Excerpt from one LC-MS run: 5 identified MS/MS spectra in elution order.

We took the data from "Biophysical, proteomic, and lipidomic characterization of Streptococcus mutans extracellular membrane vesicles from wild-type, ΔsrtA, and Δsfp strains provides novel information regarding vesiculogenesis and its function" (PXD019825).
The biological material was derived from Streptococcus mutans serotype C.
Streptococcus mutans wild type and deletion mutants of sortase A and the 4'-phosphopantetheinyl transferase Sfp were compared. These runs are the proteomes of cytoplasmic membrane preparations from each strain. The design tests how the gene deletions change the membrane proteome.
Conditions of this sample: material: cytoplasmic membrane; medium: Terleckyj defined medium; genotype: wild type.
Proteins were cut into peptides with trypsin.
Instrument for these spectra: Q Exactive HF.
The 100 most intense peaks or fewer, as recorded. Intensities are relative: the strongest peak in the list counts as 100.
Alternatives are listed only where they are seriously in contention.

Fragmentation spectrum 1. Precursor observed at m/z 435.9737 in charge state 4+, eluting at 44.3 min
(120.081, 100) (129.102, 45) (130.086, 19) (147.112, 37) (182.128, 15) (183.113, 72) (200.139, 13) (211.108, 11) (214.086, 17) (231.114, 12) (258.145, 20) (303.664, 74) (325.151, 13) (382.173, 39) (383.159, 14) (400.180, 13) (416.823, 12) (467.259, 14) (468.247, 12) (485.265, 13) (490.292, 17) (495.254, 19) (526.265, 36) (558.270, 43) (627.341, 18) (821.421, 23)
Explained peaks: 147.11 is y1 +K; 490.29 is y4 +LTE; 627.34 is y5 +H; 821.42 is y7 +GH; 558.27 is y9^2 +FM(ox); 400.18 is b4; 129.10 is y1-H2O; 130.09 is y1-NH3; 258.15 is y2-H2O; 526.27 is y9-CH4SO^2; 211.11 is b2-NH3; 325.15 is b3-H2O; 382.17 is b4-H2O; 383.16 is b4-NH3; 495.25 is b5-H2O; 200.14 is a2; 120.08 is F immonium
Top candidate: QVDGIIFM(ox)GHHLTEK
Confidence: high, 90%

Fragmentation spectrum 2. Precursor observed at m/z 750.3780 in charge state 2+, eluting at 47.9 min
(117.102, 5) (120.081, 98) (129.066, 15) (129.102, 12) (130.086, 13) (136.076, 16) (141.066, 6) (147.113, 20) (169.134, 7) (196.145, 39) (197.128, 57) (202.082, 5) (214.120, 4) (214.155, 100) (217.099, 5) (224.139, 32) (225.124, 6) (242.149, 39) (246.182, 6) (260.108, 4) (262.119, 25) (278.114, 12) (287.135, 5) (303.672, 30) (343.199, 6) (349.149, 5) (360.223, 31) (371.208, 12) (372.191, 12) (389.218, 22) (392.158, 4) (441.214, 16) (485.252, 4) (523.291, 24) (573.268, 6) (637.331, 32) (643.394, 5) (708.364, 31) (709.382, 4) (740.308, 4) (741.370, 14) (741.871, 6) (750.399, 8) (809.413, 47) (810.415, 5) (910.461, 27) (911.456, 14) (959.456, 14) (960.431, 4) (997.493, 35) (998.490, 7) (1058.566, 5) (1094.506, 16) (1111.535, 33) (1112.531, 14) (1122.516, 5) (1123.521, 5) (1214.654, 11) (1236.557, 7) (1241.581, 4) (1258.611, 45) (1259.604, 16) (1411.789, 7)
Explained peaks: 147.11 is y1 +K; 246.18 is y2 +V; 360.22 is y3 +N; 523.29 is y4 +Y; 637.33 is y5 +N; 708.36 is y6 +A; 809.41 is y7 +T; 910.46 is y8 +T; 997.49 is y9 +S; 1111.54 is y10 +N; 1258.61 is y11 +F; 242.15 is b2 +QL; 389.22 is b3 +F; 129.10 is y1-H2O; 130.09 is y1-NH3; 343.20 is y3-NH3; 1094.51 is y10-NH3; 1241.58 is y11-NH3; 224.14 is b2-H2O; 225.12 is b2-NH3; 371.21 is b3-H2O; 372.19 is b3-NH3; 485.25 is b4-H2O; 573.27 is b5-NH3; 959.46 is b9-H2O; 960.43 is b9-NH3; 1122.52 is b10-H2O; 1236.56 is b11-H2O; 214.16 is a2; 741.37 is prec-H2O^2; 202.08 is internal NS; 214.12 is internal NV; 262.12 is internal FN; 278.11 is internal NY; 287.14 is internal TAN; 349.15 is internal FNS; 392.16 is internal NYN; 120.08 is F immonium; 136.08 is Y immonium; 741.87 is prec-H2O^2 iso1; 810.42 is y7 iso1; 998.49 is y9 iso1; 1112.53 is y10 iso1; 1123.52 is b10-H2O iso1; 1259.60 is y11 iso1
Top candidate: QLFNSTTANYNVK
Confidence: very high, 99%

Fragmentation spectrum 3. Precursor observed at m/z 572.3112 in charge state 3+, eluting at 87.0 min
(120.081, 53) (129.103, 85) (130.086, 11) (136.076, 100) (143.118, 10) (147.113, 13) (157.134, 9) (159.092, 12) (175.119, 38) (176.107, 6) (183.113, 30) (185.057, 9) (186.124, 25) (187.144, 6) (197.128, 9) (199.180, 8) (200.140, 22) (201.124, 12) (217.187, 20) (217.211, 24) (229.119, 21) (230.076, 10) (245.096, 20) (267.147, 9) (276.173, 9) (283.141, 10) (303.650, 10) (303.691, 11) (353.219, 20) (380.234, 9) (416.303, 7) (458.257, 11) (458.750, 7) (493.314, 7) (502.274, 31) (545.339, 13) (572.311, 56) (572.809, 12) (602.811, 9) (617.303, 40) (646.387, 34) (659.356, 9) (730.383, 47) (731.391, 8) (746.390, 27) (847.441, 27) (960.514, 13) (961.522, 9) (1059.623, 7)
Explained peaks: 175.12 is y1 +R; 659.36 is y5; 746.39 is y6 +S; 847.44 is y7 +T; 960.51 is y8 +L; 602.81 is y10^2 +PM(ox); 267.15 is b3-H2O; 380.23 is b4-H2O; 493.31 is b5-H2O; 200.14 is a2; 572.31 is prec^3; 136.08 is Y immonium; 961.52 is y8 iso1
Top candidate: QVGIIPM(ox)LTSYIAHR
Confidence: high, 90%

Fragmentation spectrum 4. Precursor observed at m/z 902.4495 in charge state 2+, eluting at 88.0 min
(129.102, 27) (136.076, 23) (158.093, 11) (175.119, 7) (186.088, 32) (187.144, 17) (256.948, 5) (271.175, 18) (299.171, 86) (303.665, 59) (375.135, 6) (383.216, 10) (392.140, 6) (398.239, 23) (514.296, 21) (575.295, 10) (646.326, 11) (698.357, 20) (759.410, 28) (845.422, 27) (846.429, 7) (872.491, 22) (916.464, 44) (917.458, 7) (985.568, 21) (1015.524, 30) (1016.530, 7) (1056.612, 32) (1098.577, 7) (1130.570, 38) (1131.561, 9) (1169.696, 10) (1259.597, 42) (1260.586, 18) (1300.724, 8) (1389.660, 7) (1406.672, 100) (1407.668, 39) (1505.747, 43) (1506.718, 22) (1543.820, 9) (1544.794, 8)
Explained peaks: 175.12 is y1 +R; 383.22 is y3 +HA; 698.36 is y6 +SVE; 845.42 is y7 +F; 916.46 is y8 +A; 1015.52 is y9 +V; 1130.57 is y10 +D; 1259.60 is y11 +E; 1406.67 is y12 +F; 1505.75 is y13 +V; 186.09 is b2 +NA; 299.17 is b3 +L; 398.24 is b4 +V; 1389.66 is y12-NH3; 158.09 is a2; 271.18 is a3; 846.43 is y7 iso1; 1016.53 is y9 iso1; 1407.67 is y12 iso1
Top candidate: NALVFEDVAFSVEHAR
Confidence: high, 90%

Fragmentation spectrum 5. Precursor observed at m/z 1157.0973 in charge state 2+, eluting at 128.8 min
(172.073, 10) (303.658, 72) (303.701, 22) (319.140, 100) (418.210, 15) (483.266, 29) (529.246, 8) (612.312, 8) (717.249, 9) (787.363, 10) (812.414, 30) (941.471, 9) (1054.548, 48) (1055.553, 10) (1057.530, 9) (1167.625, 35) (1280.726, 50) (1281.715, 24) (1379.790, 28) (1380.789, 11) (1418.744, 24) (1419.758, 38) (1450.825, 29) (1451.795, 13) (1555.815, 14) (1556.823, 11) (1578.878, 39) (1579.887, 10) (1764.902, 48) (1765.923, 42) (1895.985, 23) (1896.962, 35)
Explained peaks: 483.27 is y4; 612.31 is y5 +E; 812.41 is y7 +SL; 941.47 is y8 +E; 1054.55 is y9 +L; 1167.63 is y10 +I; 1280.73 is y11 +L; 1379.79 is y12 +V; 1450.83 is y13 +A; 1578.88 is y15 +GA; 1895.99 is y18 +MGE; 172.07 is b2 +NG; 319.14 is b3 +F; 418.21 is b4 +V; 1055.55 is y9 iso1; 1380.79 is y12 iso1; 1579.89 is y15 iso1
Top candidate: NGFVMGEGAAVLILESLEHAQK
Confidence: very high, 99%